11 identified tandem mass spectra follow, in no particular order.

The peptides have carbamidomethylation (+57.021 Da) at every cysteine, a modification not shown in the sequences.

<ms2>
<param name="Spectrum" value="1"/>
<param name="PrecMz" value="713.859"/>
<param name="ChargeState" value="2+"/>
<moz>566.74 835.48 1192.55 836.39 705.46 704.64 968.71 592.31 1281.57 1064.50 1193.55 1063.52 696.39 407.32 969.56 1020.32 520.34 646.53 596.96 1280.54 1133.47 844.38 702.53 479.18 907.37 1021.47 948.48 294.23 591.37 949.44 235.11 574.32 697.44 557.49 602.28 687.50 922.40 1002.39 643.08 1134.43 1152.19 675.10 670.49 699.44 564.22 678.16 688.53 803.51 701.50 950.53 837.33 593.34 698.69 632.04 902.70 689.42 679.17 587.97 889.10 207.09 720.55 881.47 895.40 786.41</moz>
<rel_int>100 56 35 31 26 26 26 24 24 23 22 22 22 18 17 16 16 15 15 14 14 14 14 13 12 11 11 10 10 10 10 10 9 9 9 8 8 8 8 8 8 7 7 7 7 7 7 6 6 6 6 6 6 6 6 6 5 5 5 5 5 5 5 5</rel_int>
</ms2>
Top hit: SFEDIDEALLFK - almost certain
Share of listed intensity explained: 44%
Ion assignments: 835.48: y7+, 1192.55: y10+, 592.31: b5+, 1193.55: y10+ isotope, 1063.52: y9+, 407.32: y3+, 1020.32: b9+, 520.34: y4+, 596.96: y10++, 1280.54: b11+, 1133.47: b10+, 479.18: b4+, 907.37: b8+, 1021.47: b9+ isotope, 948.48: y8+, 294.23: y2+, 591.37: y5+, 235.11: b2+, 574.32: b5-H2O+ or y5-NH3+, 1002.39: b9-H2O+, 1134.43: b10+ isotope, 670.49: y11++, 564.22: a5+, 593.34: b5+ isotope, 587.97: y10-H2O++, 207.09: a2+, 720.55: y6+

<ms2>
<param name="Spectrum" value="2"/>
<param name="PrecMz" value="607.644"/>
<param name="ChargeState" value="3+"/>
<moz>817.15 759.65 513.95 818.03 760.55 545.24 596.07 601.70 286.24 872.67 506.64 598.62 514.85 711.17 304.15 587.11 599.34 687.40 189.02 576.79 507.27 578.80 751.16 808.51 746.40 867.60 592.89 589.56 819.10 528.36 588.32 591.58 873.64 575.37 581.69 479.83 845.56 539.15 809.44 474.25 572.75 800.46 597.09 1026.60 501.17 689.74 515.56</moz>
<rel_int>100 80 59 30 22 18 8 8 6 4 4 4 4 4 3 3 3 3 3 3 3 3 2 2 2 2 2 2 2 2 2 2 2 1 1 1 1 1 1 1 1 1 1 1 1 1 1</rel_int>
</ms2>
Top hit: STDPNTFNVVEWVGKK - highly likely
Share of listed intensity explained: 54%
Ion assignments: 817.15: y14++, 759.65: y13++, 545.24: y14+++, 601.70: precursor-H2O+++, 506.64: y13+++, 711.17: y12++, 304.15: b3+, 189.02: b2+, 578.80: y15+++

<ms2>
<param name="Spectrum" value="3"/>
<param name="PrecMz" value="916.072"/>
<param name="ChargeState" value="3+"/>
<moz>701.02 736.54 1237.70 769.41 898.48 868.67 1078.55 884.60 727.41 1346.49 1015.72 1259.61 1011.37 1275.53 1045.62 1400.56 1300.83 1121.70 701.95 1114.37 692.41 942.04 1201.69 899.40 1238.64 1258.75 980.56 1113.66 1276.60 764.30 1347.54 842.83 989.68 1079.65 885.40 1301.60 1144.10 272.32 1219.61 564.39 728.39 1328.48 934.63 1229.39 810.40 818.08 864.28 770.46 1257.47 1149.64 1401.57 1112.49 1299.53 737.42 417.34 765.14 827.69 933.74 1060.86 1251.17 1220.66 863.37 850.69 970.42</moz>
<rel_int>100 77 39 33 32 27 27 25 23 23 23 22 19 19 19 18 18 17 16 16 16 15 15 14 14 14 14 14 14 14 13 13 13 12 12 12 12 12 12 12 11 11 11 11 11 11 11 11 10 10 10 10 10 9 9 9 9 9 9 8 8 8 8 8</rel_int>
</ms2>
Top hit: VDYAAASDAFTYAPEGFNEYFNQR - almost certain
Share of listed intensity explained: 42%
Ion assignments: 701.02: y11++, 736.54: y12++, 868.67: y14++, 1078.55: y18++, 727.41: y5+ or y12-H2O++, 1346.49: b13+, 1011.37: b10+, 1275.53: b12+, 1400.56: y11+, 942.04: y15++, 1276.60: b12+ isotope, 1347.54: b13+ isotope, 1328.48: b13-H2O+, 818.08: y13++, 864.28: b9+, 1257.47: b12-H2O+ or y22-H2O++, 1149.64: y20++, 1401.57: y11+ isotope, 1112.49: b11+, 970.42: y7+

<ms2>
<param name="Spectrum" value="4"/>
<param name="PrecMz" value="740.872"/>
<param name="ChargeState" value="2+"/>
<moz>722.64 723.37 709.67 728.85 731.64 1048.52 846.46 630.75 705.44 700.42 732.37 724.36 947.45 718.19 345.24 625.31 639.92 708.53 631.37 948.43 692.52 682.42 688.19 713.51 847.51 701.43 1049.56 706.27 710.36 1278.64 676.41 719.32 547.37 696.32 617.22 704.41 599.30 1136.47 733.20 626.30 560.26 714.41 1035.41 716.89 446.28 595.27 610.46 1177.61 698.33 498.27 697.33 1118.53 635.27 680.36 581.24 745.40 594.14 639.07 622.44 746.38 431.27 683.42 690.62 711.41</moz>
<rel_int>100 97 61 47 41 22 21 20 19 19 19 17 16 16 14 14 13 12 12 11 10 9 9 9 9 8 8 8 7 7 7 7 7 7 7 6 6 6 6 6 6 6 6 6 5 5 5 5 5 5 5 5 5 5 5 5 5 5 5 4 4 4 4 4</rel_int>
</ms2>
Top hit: TTTETTTPTTTPTK - almost certain
Share of listed intensity explained: 29%
Ion assignments: 731.64: precursor-H2O++, 1048.52: y10+, 846.46: y8+, 947.45: y9+, 718.19: b7-H2O+, 345.24: y3+, 639.92: y12++, 631.37: y6-NH3+, 948.43: y9+ isotope, 847.51: y8+ isotope, 1049.56: y10+ isotope, 1278.64: y12+, 719.32: b7-H2O+ isotope, 547.37: y5+, 617.22: b6-H2O+, 1136.47: b11+, 1035.41: b10+, 446.28: y4+, 1177.61: y11+, 1118.53: b11-H2O+, 635.27: b6+, 745.40: y7+

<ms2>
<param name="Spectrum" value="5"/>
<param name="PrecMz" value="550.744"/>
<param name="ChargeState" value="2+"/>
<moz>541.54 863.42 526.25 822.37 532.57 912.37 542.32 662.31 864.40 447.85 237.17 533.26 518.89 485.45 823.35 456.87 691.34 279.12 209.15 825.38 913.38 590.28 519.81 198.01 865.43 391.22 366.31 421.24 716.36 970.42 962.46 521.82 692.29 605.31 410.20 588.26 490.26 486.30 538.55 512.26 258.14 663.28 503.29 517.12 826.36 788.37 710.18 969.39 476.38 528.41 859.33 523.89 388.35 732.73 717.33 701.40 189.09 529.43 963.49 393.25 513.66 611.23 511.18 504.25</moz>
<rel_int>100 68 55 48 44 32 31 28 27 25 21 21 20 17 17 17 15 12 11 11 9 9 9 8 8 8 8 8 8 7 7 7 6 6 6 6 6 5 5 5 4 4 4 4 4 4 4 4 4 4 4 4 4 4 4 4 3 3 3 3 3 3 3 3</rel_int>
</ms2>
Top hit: STSYGDVSER - almost certain
Share of listed intensity explained: 33%
Ion assignments: 541.54: precursor-H2O++, 912.37: y8+, 662.31: y6+, 447.85: y8-H2O++, 456.87: y8++, 825.38: y7+, 913.38: y8+ isotope, 391.22: y3+, 421.24: b4-H2O+, 605.31: y5+, 588.26: y5-NH3+, 490.26: y4+, 258.14: b3-H2O+, 663.28: y6+ isotope, 826.36: y7+ isotope, 710.18: b7+, 189.09: b2+, 611.23: b6+

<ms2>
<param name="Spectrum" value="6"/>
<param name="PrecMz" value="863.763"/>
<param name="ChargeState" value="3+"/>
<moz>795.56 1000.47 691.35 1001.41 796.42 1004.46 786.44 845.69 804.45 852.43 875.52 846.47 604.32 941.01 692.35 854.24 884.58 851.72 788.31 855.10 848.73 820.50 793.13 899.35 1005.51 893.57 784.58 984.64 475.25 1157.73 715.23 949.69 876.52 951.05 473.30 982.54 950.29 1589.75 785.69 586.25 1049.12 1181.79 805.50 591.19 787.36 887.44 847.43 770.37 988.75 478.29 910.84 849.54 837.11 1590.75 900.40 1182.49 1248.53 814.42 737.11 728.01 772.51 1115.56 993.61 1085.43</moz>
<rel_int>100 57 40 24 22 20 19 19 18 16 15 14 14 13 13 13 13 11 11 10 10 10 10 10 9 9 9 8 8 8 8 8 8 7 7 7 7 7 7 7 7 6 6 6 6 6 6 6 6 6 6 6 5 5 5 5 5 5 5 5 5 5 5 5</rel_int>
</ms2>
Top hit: WKDDQITIPMEDIEALSEGGITK - highly likely
Share of listed intensity explained: 61%
Ion assignments: 795.56: y15++, 1000.47: b8+, 691.35: y7+, 1001.41: b8+ isotope, 1004.46: y10+, 786.44: b6+ or y8-H2O+, 804.45: y8+, 875.52: y9+, 604.32: y6+, 941.01: b16-H2O++, 692.35: y7+ isotope, 884.58: b15-H2O++, 851.72: y16++, 1005.51: y10+ isotope, 893.57: b15++ or y17-H2O++, 784.58: b13-H2O++, 984.64: b17-H2O++, 475.25: y5+, 876.52: y9+ isotope, 982.54: b8-H2O+, 1589.75: y15+, 586.25: y6-H2O+, 1049.12: b18-H2O++, 805.50: y8+ isotope, 887.44: b7+, 1590.75: y15+ isotope, 728.01: b12-H2O++, 993.61: b17++

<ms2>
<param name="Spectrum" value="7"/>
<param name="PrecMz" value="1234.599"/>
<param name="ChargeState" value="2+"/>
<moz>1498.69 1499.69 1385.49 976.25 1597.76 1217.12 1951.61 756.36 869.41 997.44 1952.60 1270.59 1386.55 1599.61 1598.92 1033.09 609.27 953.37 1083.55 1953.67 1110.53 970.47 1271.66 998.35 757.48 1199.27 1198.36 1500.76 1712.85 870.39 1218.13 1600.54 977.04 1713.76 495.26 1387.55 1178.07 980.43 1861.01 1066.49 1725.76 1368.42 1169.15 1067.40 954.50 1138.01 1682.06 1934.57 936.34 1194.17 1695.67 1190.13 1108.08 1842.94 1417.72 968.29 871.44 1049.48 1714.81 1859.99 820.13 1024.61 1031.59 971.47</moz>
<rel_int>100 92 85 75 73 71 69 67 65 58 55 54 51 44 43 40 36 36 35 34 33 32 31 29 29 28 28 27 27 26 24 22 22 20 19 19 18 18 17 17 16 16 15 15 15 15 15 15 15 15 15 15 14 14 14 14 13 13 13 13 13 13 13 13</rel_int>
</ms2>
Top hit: NSTTNPQQVLDCLQLFNSFNK - almost certain
Share of listed intensity explained: 68%
Ion assignments: 1498.69: y12+, 1499.69: y12+ isotope, 1385.49: y11+, 976.25: y16++, 1597.76: y13+, 756.36: y6+, 869.41: y7+, 997.44: y8+, 1270.59: y10+, 1386.55: y11+ isotope, 1599.61: b14+, 1598.92: y13+ isotope, 1033.09: y17++, 609.27: y5+, 953.37: b9-NH3+, 1083.55: b10+, 1110.53: y9+, 970.47: b9+, 1271.66: y10+ isotope, 998.35: y8+ isotope, 757.48: y6+ isotope, 1712.85: b15+, 870.39: y7+ isotope, 1600.54: b14+ isotope, 1713.76: b15+ isotope, 495.26: y4+, 1178.07: y20++, 980.43: y8-NH3+, 1861.01: b16+ isotope, 1066.49: b10-NH3+, 1725.76: y14+, 954.50: b9-NH3+ isotope, 1695.67: b15-NH3+, 1859.99: b16+, 971.47: b9+ isotope

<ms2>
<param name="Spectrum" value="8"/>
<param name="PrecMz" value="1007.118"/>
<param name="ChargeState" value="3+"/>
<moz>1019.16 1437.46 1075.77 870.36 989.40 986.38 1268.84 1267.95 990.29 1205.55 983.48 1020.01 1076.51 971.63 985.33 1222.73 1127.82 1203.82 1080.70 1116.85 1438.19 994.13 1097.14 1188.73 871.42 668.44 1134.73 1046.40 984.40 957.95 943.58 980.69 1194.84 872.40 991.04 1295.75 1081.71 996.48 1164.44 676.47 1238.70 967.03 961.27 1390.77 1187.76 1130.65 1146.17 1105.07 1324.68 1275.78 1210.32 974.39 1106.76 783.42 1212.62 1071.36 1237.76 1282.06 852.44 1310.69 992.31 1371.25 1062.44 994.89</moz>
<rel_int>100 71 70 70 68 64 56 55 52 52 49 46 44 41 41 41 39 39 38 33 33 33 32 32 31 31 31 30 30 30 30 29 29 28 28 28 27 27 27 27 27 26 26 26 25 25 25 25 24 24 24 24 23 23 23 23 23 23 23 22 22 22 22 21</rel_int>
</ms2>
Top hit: YAFSPLLDAADEEEEENLISDAFDGMK - highly likely
Share of listed intensity explained: 26%
Ion assignments: 1019.16: b18++, 1437.46: b26++, 1075.77: b19++, 870.36: y8+, 986.38: y17++, 983.48: y9+, 871.42: y8+ isotope, 668.44: y6+, 984.40: y9+ isotope, 1164.44: b11+, 783.42: y7+, 852.44: y8-H2O+

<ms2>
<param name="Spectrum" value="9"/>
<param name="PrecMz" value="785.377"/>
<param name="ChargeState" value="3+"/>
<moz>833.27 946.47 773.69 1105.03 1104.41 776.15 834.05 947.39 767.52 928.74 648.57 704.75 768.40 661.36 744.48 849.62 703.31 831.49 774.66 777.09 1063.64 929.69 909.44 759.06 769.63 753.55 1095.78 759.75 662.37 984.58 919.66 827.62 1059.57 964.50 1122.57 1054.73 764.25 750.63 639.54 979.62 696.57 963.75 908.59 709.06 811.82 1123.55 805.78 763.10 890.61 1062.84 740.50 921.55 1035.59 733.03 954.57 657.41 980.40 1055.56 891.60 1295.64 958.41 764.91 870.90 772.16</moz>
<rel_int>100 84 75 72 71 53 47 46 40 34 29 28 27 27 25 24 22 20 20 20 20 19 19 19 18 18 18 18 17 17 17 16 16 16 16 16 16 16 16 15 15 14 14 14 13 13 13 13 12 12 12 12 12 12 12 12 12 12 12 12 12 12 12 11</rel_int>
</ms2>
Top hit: DNPTAGTTYLNFIDSPNTDAVK - highly likely
Share of listed intensity explained: 26%
Protein match: FAD-binding FR-type domain-containing protein (A0A8W8JC22)
Species: Magallana gigas
Ion assignments: 946.47: y9+, 1104.41: b21++, 947.39: y9+ isotope, 928.74: y17++, 648.57: b12++, 744.48: y7+, 849.62: y15++, 831.49: y8+, 1059.57: y10+, 921.55: b9+, 657.41: b7+, 1295.64: b12+

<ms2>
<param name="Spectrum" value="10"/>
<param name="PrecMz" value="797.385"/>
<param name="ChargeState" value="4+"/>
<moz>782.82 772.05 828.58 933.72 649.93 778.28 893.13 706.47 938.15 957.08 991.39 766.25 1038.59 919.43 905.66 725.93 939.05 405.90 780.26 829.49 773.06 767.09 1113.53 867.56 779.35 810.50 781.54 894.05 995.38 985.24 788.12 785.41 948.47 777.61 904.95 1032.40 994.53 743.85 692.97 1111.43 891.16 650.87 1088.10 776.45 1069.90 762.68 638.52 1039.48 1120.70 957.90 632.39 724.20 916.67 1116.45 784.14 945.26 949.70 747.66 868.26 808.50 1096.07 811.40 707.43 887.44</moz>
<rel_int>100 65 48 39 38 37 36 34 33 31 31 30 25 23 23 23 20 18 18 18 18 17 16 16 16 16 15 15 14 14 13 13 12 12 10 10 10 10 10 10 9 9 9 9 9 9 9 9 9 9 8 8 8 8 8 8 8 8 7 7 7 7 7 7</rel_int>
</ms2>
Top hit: LGKPELASDSLYQEIMLPCWEHQSAQR - highly likely
Share of listed intensity explained: 30%
Ion assignments: 772.05: y12++, 828.58: y13++, 649.93: y10++, 893.13: y14++, 706.47: y11++, 957.08: y15++, 766.25: b14++, 1038.59: y16++, 692.97: b13-H2O++ or y16+++, 1111.43: b11+, 638.52: b6+ or y15+++, 945.26: b17++

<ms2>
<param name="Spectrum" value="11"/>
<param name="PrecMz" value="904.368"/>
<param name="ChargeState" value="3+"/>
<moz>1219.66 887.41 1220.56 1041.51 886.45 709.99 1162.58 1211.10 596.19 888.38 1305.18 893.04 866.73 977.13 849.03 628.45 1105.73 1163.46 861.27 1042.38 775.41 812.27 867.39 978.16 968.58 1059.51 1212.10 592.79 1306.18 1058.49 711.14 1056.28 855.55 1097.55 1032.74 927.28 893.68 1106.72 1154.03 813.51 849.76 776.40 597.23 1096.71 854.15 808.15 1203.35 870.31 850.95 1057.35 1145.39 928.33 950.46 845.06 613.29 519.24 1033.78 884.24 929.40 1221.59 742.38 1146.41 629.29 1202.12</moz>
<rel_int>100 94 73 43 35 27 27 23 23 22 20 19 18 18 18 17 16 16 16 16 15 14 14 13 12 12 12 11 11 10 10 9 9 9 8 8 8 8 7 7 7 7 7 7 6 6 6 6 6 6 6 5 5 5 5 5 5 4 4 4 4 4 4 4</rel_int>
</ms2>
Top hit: LCNNQEQQFMYAKEDTDCCTR - almost certain
Share of listed intensity explained: 55%
Ion assignments: 1219.66: y19++, 887.41: b7+, 1041.51: y16++, 709.99: y11++, 1162.58: b9+ or y18++, 596.19: y4+, 888.38: b7+ isotope, 893.04: b14++, 977.13: y15++, 849.03: y13++, 628.45: y10++, 1105.73: y17++, 775.41: y12++ or y18+++, 812.27: y6+, 592.79: y9++, 1058.49: b17++, 1056.28: y8+, 927.28: y7+, 597.23: y4+ isotope, 870.31: b7-NH3+, 1057.35: y8+ isotope, 1145.39: b9-NH3+, 928.33: y7+ isotope, 950.46: b15++, 613.29: b5-NH3+, 742.38: b6-NH3+, 1146.41: b9-NH3+ isotope

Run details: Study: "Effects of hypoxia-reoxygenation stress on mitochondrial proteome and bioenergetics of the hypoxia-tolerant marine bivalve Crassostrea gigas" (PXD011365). Sample species: Magallana gigas. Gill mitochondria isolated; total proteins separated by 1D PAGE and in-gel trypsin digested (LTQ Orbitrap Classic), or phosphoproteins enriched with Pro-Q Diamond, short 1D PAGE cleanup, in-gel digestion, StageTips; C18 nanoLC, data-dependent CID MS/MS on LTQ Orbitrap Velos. enzyme=trypsin. Low-resolution MS/MS; allow 0.5 m/z on fragment masses.